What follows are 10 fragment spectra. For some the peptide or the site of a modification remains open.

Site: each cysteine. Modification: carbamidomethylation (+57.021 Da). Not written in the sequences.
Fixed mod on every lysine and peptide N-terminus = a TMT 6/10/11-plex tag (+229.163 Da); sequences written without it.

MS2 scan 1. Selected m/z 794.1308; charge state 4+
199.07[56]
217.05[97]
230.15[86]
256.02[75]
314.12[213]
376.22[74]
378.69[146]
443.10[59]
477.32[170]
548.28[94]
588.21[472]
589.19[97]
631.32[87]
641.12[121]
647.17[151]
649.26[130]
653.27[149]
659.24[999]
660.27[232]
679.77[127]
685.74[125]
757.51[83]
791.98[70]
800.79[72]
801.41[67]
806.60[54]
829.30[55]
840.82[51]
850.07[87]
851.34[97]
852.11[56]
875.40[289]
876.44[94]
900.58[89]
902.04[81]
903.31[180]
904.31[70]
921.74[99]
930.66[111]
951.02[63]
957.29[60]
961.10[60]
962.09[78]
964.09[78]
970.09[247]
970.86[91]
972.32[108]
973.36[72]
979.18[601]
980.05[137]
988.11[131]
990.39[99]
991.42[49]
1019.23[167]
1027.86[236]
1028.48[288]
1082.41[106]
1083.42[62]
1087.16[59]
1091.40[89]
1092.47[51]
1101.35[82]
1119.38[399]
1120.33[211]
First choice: GEGDAPFSEPGTTSTQRPSS[+79.9663]PETATK (0.65); or GEGDAPFSEPGTTSTQRPS[+79.9663]SPETATK (0.20); or GEGDAPFSEPGTTST[+79.9663]QRPSSPETATK (0.05)
Neutral mass: 3172.494 Da
Matched peaks for the first candidate:
m/z 659.24: b5
m/z 979.18: y16(2+) or y17-H3PO4(2+)
m/z 588.21: b4
m/z 1119.38: b9
m/z 875.40: y6
m/z 1028.48: y17(2+)
m/z 660.27: b5 iso1
m/z 1120.33: b9 iso1
m/z 903.31: b7
m/z 477.32: y2
m/z 653.27: y16(3+) or y17-H3PO4(3+)
m/z 649.26: y4
m/z 685.74: y17(3+)
m/z 641.12: b5-H2O
m/z 930.66: y16-H3PO4(2+) or y25-H3PO4(3+)
m/z 972.32: b8-H2O
m/z 990.39: b8
m/z 851.34: y14-H3PO4(2+)
m/z 589.19: b4 iso1
m/z 548.28: y3
m/z 876.44: y6 iso1
m/z 900.58: y14(2+)
m/z 1091.40: a9
m/z 850.07: y13(2+)
m/z 631.32: y4-H2O
m/z 757.51: y12-H3PO4(2+) or y19(3+)
m/z 1101.35: b9-H2O or b20-H3PO4(2+)
m/z 902.04: y15-H3PO4(2+)
m/z 376.22: y1
m/z 800.79: y13-H3PO4(2+)
m/z 973.36: b8-H2O iso1
m/z 904.31: b7 iso1
m/z 951.02: y15(2+)
m/z 1087.16: y19-H3PO4(2+)
m/z 840.82: y13-H2O(2+)
m/z 991.42: b8 iso1

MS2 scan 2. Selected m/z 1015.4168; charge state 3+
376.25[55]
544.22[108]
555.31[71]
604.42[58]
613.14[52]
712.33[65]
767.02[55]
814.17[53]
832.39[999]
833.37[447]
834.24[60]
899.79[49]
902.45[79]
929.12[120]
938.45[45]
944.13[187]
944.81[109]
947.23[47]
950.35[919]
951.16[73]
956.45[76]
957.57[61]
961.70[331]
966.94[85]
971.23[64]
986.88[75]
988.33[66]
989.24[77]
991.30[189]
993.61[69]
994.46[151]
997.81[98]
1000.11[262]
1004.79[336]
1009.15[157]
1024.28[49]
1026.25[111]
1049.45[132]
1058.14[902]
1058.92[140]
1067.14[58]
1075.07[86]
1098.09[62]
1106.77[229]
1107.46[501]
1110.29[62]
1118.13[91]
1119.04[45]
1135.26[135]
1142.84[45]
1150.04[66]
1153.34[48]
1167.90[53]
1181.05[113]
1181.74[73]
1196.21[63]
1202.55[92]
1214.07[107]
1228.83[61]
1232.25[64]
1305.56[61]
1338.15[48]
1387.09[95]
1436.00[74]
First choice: unknown
Neutral mass: 3043.229 Da

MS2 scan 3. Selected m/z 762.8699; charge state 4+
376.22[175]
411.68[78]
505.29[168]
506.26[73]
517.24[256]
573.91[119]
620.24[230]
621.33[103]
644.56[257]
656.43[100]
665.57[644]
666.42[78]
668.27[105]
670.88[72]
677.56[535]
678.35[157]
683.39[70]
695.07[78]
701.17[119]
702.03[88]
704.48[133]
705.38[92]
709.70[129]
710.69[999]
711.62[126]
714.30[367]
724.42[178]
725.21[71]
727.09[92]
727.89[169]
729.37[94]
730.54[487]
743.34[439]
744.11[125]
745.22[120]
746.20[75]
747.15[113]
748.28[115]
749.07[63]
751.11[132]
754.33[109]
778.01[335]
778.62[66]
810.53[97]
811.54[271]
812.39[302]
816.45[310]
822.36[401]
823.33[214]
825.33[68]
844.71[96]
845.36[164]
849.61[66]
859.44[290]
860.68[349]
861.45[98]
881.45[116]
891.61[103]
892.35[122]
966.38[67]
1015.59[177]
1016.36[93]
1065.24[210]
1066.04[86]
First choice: TGEPS[+79.9663]PPHDILHEPPDVVSDDEK (0.99)
Neutral mass: 3047.450 Da; Order taken from the database: T1-E3, P4-I10, L11-E13, P14-V18, S19-D20
Matched peaks:
m/z 665.57: y10(2+)
m/z 743.34: b18(3+)
m/z 822.36: y5
m/z 860.68: b13(2+)
m/z 778.01: b20-H3PO4(3+)
m/z 812.39: y19(3+) or y20-H3PO4(3+)
m/z 811.54: b13-H3PO4(2+)
m/z 517.24: b3
m/z 620.24: y3
m/z 823.33: y5 iso1
m/z 1065.24: b18-H3PO4(2+)
m/z 376.22: y1
m/z 505.29: y2
m/z 747.15: b12-H3PO4(2+)
m/z 621.33: y3 iso1
m/z 411.68: y5(2+)
m/z 506.26: y2 iso1
m/z 670.88: b10(2+)
m/z 683.39: b5-H3PO4
m/z 966.38: b16-H3PO4(2+)

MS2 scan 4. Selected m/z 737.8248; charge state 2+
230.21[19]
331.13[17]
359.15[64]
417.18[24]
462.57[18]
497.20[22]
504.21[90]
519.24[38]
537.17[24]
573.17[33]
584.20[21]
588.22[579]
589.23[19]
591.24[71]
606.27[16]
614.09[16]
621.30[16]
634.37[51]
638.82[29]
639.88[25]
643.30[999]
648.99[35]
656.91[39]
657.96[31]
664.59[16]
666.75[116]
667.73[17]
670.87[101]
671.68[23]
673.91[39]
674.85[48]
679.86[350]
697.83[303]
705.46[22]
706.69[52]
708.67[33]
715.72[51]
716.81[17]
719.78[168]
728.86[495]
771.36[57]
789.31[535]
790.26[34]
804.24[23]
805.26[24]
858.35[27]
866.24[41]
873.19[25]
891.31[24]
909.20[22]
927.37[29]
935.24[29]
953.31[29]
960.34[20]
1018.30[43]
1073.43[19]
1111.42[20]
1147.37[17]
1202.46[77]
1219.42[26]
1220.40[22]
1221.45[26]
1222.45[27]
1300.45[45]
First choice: ECS[+79.9663]PTSSLER (0.85); or ECSPTSS[+79.9663]LER (0.05)
Neutral mass: 1473.635 Da; Order taken from the database: P4-T5, L8-E9
Matched peaks for the first candidate:
m/z 588.22: b3-H3PO4
m/z 789.31: y7
m/z 728.86: prec-H2O(2+)
m/z 504.21: y4
m/z 1202.46: b9-H3PO4
m/z 591.24: y5
m/z 359.15: b1
m/z 771.36: y7-H2O
m/z 1300.45: b9
m/z 1018.30: y9-H3PO4
m/z 866.24: b5-H2O
m/z 519.24: b2
m/z 790.26: y7 iso1
m/z 573.17: y5-H2O
m/z 953.31: b6-H2O
m/z 858.35: y8-H3PO4
m/z 873.19: b6-H3PO4
m/z 417.18: y3
m/z 960.34: b7-H3PO4
m/z 1073.43: b8-H3PO4
m/z 589.23: b3-H3PO4 iso1
m/z 331.13: a1

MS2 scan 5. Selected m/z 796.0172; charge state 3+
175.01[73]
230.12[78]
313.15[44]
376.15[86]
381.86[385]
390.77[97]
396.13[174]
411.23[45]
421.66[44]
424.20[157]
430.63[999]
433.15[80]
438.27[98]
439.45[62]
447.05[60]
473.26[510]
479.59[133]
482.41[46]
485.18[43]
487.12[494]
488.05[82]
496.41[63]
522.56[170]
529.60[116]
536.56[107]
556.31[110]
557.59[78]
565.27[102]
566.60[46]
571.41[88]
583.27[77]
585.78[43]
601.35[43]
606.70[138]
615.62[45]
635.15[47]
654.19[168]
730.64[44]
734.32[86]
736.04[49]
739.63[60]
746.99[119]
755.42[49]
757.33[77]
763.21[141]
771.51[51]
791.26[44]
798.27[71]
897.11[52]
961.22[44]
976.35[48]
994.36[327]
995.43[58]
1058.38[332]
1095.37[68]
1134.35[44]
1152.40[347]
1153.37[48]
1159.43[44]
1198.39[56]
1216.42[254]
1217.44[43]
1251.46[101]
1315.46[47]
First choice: T[+79.9663]TAAHS[+79.9663]LVGTPYYM[+15.9949]SPER (0.90); or TT[+79.9663]AAHS[+79.9663]LVGTPYYM[+15.9949]SPER (0.05)
Neutral mass: 2385.030 Da; Order taken from the database: T2-A3, M14-E17
Matched peaks for the first candidate:
m/z 430.63: b6-H3PO4(2+)
m/z 487.12: b7-H3PO4(2+)
m/z 1152.40: b8-H2O
m/z 1058.38: y8
m/z 1216.42: y10
m/z 396.13: b5(2+)
m/z 654.19: b4
m/z 479.59: b6(2+)
m/z 529.60: y8(2+)
m/z 556.31: b4-H3PO4
m/z 536.56: b8-H3PO4(2+) or b7(2+)
m/z 565.27: b9-H3PO4(2+) or b3-H2O
m/z 571.41: y9-H2O(2+)
m/z 583.27: b3
m/z 175.01: y1
m/z 1198.39: y10-H2O
m/z 1153.37: b8-H2O iso1
m/z 635.15: y5
m/z 1315.46: y11
m/z 615.62: b10-H3PO4(2+)
m/z 411.23: b1
m/z 791.26: b5
m/z 1159.43: y9
m/z 961.22: y7
m/z 585.78: b8(2+)
m/z 1217.44: y10 iso1
m/z 485.18: b3-H3PO4

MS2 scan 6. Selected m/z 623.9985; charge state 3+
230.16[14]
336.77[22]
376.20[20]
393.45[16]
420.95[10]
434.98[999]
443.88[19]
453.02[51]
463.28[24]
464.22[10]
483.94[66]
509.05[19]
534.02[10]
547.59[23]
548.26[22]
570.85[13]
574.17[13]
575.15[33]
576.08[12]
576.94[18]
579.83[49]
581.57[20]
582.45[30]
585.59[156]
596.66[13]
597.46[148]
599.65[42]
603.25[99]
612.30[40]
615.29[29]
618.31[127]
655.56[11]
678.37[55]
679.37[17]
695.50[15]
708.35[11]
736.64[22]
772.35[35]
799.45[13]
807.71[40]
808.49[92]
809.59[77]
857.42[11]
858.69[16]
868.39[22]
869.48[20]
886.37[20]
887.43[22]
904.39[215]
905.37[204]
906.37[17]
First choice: ASAGRLT[+79.9663]PESQSK (0.98)
Neutral mass: 1868.974 Da; Order taken from the database: A1-R5, L6-T7, P8-E9, S10-Q11
Matched peaks:
m/z 434.98: b7-H3PO4(2+)
m/z 904.39: y6
m/z 618.31: prec-H2O(3+)
m/z 678.37: y4
m/z 453.02: y6(2+)
m/z 463.28: y2
m/z 336.77: b5(2+)
m/z 548.26: b9-H3PO4(2+)
m/z 887.43: y6-NH3
m/z 736.64: y12-H3PO4(2+)
m/z 868.39: b7-H3PO4
m/z 376.20: y1
m/z 679.37: y4 iso1
m/z 464.22: y2 iso1

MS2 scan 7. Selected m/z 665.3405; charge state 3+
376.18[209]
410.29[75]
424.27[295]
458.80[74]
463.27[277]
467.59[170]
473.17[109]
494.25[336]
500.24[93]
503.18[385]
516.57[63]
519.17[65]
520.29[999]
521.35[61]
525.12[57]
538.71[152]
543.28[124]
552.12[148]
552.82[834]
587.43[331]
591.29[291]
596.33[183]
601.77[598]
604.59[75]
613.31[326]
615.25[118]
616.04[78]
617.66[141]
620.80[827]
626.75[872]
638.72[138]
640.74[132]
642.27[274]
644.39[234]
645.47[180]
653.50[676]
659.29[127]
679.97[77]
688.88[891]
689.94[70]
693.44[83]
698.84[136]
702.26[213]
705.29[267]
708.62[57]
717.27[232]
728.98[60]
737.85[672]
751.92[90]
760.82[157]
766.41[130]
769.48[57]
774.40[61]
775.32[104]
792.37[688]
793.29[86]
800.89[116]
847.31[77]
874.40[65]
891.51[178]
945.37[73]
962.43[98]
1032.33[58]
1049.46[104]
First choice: S[+79.9663]NSLPHSAVSNAGSK (0.90); or SNS[+79.9663]LPHSAVSNAGSK (0.10)
Neutral mass: 1993.000 Da; Order taken from the database: S1-S3, P5-H6
Matched peaks for the first candidate:
m/z 520.29: y3
m/z 688.88: b12-H3PO4(2+)
m/z 792.37: y6
m/z 653.50: b11-H3PO4(2+)
m/z 737.85: b12(2+)
m/z 601.77: b9(2+)
m/z 503.18: b8-H3PO4(2+)
m/z 613.31: b4-H3PO4
m/z 424.27: b6-H3PO4(2+)
m/z 591.29: y4
m/z 463.27: y2
m/z 642.27: y11(2+)
m/z 705.29: y5
m/z 717.27: b13-H3PO4(2+)
m/z 702.26: b11(2+)
m/z 376.18: y1
m/z 596.33: b10-H3PO4(2+)
m/z 891.51: y7
m/z 467.59: b7-H3PO4(2+)
m/z 760.82: b14-H3PO4(2+)
m/z 552.12: b8(2+)
m/z 698.84: y12(2+)
m/z 766.41: b13(2+)
m/z 659.29: prec-H2O(3+)
m/z 543.28: b8-H2O(2+)
m/z 800.89: b14-H2O(2+)
m/z 1049.46: y9
m/z 775.32: y6-NH3
m/z 962.43: y8
m/z 500.24: b3-H3PO4
m/z 793.29: y6 iso1
m/z 693.44: b11-H2O(2+)
m/z 847.31: b6-H3PO4
m/z 945.37: b6
m/z 874.40: y7-NH3
m/z 521.35: y3 iso1
m/z 774.40: y6-H2O
m/z 728.98: b12-H2O(2+)
m/z 1032.33: b7
m/z 525.12: y9(2+)

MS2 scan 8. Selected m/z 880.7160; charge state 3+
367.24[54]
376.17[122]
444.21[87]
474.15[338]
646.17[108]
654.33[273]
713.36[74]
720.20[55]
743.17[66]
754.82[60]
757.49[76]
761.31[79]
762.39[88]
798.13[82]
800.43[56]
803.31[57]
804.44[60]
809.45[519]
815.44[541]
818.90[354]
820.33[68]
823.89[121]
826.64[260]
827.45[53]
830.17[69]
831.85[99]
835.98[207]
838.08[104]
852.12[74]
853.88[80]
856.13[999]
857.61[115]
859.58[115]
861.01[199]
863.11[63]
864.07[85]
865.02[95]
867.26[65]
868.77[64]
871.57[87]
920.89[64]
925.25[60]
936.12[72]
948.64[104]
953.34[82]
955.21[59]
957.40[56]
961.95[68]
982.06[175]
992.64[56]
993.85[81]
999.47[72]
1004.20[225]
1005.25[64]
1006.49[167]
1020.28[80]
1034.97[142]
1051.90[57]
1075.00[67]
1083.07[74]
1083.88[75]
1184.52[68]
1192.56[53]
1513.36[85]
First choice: no peptide assigned
Neutral mass: 2639.126 Da

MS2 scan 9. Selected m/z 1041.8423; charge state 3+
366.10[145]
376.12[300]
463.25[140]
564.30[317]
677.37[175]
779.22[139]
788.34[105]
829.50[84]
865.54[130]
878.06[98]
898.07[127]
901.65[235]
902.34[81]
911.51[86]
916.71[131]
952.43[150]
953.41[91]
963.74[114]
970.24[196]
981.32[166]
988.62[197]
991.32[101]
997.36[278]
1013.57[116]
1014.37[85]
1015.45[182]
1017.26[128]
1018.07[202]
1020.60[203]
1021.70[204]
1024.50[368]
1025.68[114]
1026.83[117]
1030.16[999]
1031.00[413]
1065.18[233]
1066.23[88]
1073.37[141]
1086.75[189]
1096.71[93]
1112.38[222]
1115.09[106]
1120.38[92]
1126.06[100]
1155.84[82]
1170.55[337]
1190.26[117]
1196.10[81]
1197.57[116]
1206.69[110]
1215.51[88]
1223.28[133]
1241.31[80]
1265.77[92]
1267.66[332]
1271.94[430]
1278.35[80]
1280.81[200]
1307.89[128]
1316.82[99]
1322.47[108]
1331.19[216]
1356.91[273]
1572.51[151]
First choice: unassigned
Neutral mass: 3122.505 Da

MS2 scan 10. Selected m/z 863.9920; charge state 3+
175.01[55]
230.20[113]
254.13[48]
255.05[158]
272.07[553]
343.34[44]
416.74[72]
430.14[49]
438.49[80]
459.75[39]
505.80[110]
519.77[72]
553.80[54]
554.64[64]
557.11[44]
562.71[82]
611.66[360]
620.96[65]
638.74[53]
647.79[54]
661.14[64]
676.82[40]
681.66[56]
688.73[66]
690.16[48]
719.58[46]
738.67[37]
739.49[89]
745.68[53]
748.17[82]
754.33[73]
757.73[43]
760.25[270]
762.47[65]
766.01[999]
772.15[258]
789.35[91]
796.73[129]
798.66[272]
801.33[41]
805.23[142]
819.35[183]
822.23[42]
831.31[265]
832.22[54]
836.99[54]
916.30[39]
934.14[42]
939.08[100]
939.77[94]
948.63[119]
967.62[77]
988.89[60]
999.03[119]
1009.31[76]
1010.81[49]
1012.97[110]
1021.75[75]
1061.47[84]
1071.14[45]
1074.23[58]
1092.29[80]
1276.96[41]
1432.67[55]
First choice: LSSSDRYS[+79.9663]DAS[+79.9663]DDS[+79.9663]FSEPR (0.60); or LSSSDRYS[+79.9663]DAS[+79.9663]DDSFS[+79.9663]EPR (0.20); or something else (0.20)
Neutral mass: 2588.954 Da
Matched peaks for the first candidate:
m/z 272.07: y2
m/z 611.66: b9-H3PO4(2+)
m/z 831.31: prec-H3PO4(3+)
m/z 819.35: y7-H3PO4
m/z 255.05: y2-NH3
m/z 438.49: b6(2+)
m/z 519.77: b7(2+)
m/z 554.64: b8-H3PO4(2+)
m/z 175.01: y1
m/z 647.79: b10-H3PO4(2+)
m/z 430.14: b2
m/z 254.13: y2-H2O
m/z 343.34: b1

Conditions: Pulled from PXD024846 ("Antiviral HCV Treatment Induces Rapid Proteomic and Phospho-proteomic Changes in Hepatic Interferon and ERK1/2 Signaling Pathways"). The biological source of the sample is Homo sapiens. The instrument was Orbitrap Fusion. Low-resolution MS/MS; allow 0.5 m/z on fragment masses.